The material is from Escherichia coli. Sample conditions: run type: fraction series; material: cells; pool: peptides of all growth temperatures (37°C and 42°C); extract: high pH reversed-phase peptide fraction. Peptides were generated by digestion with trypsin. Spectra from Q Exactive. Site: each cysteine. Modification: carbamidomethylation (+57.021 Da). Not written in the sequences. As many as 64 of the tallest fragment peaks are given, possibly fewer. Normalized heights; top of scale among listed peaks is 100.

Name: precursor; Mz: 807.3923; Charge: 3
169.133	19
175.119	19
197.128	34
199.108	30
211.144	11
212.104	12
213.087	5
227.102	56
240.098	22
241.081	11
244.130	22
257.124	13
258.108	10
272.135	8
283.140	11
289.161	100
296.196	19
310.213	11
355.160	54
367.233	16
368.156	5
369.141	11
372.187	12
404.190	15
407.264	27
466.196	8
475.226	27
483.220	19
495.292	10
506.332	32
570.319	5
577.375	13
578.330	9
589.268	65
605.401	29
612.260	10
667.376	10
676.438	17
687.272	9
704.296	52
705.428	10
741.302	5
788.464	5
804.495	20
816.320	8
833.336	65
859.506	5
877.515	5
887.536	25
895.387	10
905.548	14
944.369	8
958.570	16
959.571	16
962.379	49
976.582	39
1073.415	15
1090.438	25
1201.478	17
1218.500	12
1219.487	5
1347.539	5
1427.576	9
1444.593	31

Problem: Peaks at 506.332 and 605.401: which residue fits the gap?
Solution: It works out to 99.069, which fits valine (V) (residue mass 99.068).

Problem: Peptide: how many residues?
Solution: 22 residues long.

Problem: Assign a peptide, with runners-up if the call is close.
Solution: VPLPVVAQTAPEQQEEN[Deamidated]NADNR
Assignment confidence: 0.95

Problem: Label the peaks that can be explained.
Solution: 169.133 (a2); 175.119 (y1); 197.128 (b2); 199.108 (internal PE-CO); 211.144 (internal PL); 227.102 (internal PE); 240.098 (internal EQ-H2O); 257.124 (internal QQ); 258.108 (internal EQ); 272.135 (y2-NH3); 289.161 (y2); 296.196 (internal PVV); 310.213 (b3); 355.160 (internal PEQ); 367.233 (internal PVVA); 372.187 (internal AQTA); 404.190 (y3); 407.264 (b4); 475.226 (y4); 483.220 (internal PEQQ); 495.292 (internal PVVAQ); 506.332 (b5); 589.268 (y5); 605.401 (b6); 612.260 (internal PEQQE); 676.438 (b7); 687.272 (y6-NH3); 704.296 (y6); 741.302 (internal PEQQEE); 804.495 (b8); 833.336 (y7); 887.536 (b9-H2O); 905.548 (b9); 944.369 (y8-H2O); 958.570 (b10-H2O); 959.571 (b10-H2O isotope); 962.379 (y8); 976.582 (b10); 1073.415 (y9-NH3); 1090.438 (y9); 1201.478 (y10-NH3); 1218.500 (y10); 1347.539 (y11); 1427.576 (y12-NH3); 1444.593 (y12)

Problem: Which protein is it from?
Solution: Ribonuclease E (rne, P21513), residues 768 to 789.

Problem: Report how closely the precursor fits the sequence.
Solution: The calculated m/z is 807.3945, so the error is -2.7 ppm.